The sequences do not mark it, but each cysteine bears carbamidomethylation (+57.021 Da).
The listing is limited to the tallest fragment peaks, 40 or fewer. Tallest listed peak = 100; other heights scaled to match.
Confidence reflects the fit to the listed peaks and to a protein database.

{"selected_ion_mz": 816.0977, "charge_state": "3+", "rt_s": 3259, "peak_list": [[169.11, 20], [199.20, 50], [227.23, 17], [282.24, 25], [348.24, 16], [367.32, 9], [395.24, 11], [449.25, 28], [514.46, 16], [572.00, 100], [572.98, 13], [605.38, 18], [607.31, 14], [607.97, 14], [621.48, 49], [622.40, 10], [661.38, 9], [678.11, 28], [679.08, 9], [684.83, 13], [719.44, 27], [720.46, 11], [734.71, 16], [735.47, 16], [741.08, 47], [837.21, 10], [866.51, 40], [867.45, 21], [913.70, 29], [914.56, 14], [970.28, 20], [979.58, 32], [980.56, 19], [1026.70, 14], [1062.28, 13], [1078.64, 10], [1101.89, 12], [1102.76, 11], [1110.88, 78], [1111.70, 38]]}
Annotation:
m/z 348.24: y(4)
m/z 449.25: y(5)
m/z 605.38: y(7)
m/z 719.44: y(8)
m/z 866.51: y(9)
m/z 979.58: y(10)
m/z 913.70: y(17)^2+
m/z 970.28: y(18)^2+
m/z 1026.70: y(19)^2+
m/z 1062.28: y(20)^2+
m/z 1110.88: y(21)^2+
m/z 741.08: y(21)^3+
m/z 227.23: b(2)
m/z 395.24: b(4)
m/z 621.48: b(6)
m/z 734.71: b(13)^2+
m/z 199.20: a(2)
m/z 367.32: a(4)
m/z 684.83: b(12)^2+ or y(19)^3+
m/z 1078.64: y(11) or b(20)^2+
m/z 622.40: b(6) isotope
m/z 720.46: y(8) isotope
m/z 867.45: y(9) isotope
m/z 980.56: y(10) isotope
Matches:
- LLPALLHEDHNDVLFNGVTGSGK: very high
Formula: C109H172N30O34 | Calculated monoisotopic mass: 2445.2652 Da | Precursor mass error: +2.5 ppm | Backbone bonds with an ion: 11 of 22 | Measured neutral mass: 2445.271 Da | Order taken from the database: H7-V13, G17-V18, G20-K23

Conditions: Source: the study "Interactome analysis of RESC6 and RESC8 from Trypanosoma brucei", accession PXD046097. Sample organism: Trypanosoma brucei. Sample details: strain: procyclic form 29-13; material: mitochondrial extract; extract: streptavidin pulldown of biotinylated proteins; genotype: RESC6-TurboID, RESC14 RNAi. The peptides result from digestion with trypsin. Which instrument and fragmentation? Orbitrap Fusion Lumos and HCD. MS2 resolution: low (0.5 m/z tolerance).